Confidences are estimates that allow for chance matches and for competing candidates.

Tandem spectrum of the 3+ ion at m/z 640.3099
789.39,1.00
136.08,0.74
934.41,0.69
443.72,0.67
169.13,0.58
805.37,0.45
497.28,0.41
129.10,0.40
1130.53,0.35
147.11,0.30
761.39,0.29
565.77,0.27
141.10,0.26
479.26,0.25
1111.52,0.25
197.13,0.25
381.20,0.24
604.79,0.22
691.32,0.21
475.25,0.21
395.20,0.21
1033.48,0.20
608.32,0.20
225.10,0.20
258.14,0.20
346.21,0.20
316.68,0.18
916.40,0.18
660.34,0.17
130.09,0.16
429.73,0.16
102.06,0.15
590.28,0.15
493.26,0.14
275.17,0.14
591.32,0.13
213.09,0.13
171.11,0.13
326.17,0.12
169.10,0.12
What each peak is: y1 +K (147.11), y2 +Q (275.17), y3 +A (346.21), y4 +E (475.25), y5 +D (590.28), y6 +T (691.32), y7 +N (805.37), y8 +E (934.41), y9 +V (1033.48), y10 +P (1130.53), y10++ (565.77), b4 (497.28), b5 +Y (660.34), b6 +E (789.39), b6++ (395.20), b7++ +P (443.72), b8++ +V (493.26), y1-H2O (129.10), y1-NH3 (130.09), y2-NH3 (258.14), y8-H2O (916.40), a6 (761.39), int(PV-CO) (169.13), int(PV) (197.13), int(PD) (213.09), int(EPV) (326.17), imm(E) (102.06), imm(Y) (136.08)
Top candidate: RKPDYEPVENTDEAQK
Assignment confidence: 0.99
PTMs: none | Mass error: +0.5 ppm | Bonds covered: 12 of 15 | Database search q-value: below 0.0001 | Protein: ADP-ribosylation factor GTPase-activating protein 3 (ARFGAP3, Q9NP61) | Taxon: Homo sapiens | Neutral mass: 1917.908 Da

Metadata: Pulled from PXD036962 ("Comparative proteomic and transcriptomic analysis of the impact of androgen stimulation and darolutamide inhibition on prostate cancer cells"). Sample origin: Homo sapiens. Protease used: trypsin. The mass spectrometer used was Q Exactive Plus, with HCD as the fragmentation method.